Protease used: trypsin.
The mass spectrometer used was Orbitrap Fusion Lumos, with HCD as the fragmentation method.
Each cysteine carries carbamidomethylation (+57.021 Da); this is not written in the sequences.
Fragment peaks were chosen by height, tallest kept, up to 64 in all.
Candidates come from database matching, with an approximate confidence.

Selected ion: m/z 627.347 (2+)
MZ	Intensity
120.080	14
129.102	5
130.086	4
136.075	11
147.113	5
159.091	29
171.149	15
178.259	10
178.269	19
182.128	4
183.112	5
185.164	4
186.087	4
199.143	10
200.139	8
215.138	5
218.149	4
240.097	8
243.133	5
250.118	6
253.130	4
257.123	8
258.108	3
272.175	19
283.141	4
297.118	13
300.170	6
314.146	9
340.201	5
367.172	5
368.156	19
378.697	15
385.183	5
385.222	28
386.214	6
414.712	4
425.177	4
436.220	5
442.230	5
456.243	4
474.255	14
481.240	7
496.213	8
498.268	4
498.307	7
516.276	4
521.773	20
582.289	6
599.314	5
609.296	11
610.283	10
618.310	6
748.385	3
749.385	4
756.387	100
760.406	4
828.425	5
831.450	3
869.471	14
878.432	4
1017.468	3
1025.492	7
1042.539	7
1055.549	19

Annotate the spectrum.
y1+ +K 147.113; y4+ +PTE 474.255; y7+ +PAN 756.387; y7++ 378.697; y8+ +L 869.471; y9+ +W 1055.549; b2+ +VV 199.143; b3+ +W 385.222; b4+ +L 498.307; y1-H2O+ 129.102; y1-NH3+ 130.086; y4-H2O+ 456.243; a2+ 171.149; internal-AN 186.087; internal-WL-CO 272.175; internal-PAN 283.141; internal-WL 300.170; internal-PANPT 481.240; internal-PANPTE 610.283; immonium W 159.091

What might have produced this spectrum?
VVWLPANPTEK (0.99)

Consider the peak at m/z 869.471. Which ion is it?
At m/z 869.471 the ion is y8+, which denotes the last 8 residues (LPANPTEK), charge 1+.